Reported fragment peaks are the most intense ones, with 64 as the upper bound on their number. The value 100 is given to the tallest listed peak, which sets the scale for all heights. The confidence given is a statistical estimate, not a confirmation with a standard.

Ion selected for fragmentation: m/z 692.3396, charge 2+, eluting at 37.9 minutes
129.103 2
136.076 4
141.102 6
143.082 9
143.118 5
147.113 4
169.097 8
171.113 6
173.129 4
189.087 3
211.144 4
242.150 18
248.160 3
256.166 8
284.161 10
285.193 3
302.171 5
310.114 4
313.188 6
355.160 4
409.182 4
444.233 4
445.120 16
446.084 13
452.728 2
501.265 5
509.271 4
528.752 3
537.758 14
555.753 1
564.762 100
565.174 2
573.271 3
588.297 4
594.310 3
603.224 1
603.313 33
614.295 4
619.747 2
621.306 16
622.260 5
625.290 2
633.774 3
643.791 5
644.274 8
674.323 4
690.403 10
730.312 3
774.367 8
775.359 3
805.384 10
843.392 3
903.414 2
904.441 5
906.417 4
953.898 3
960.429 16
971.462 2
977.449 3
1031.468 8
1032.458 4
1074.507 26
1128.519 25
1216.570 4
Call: AALPAGEGESPEGAK
How sure: 0.99
Modifications: none | Theoretical neutral mass: 1382.6678 Da | Bond coverage: 9 of 14 | Organism: Rattus norvegicus | Observed mass: 1382.665 Da | Order not shown by the fragments: G8-E9, P11-A14
Assigned peaks: y12²⁺ at 564.762 | y12 at 1128.519 | y10 at 960.429 | y13²⁺ at 621.306 | b2 at 143.082 | y11 at 1031.468 | y8 at 774.367 | PA internal at 169.097 | b3 at 256.166 | PA-CO internal at 141.102 | y5 at 501.265 | LP internal at 211.144 | y6 at 588.297 | y1 at 147.113 | PAGE internal at 355.160 | y9 at 903.414 | y1-H2O at 129.103 | y12-H2O²⁺ at 555.753

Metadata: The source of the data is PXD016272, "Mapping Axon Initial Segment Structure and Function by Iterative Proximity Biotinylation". Sample from Rattus norvegicus. Sample conditions: strain: Sprague-Dawley; material: primary hippocampal neurons; extract: streptavidin pull-down of biotinylated proteins. The proteins were cleaved with trypsin. Fragmentation was done with HCD.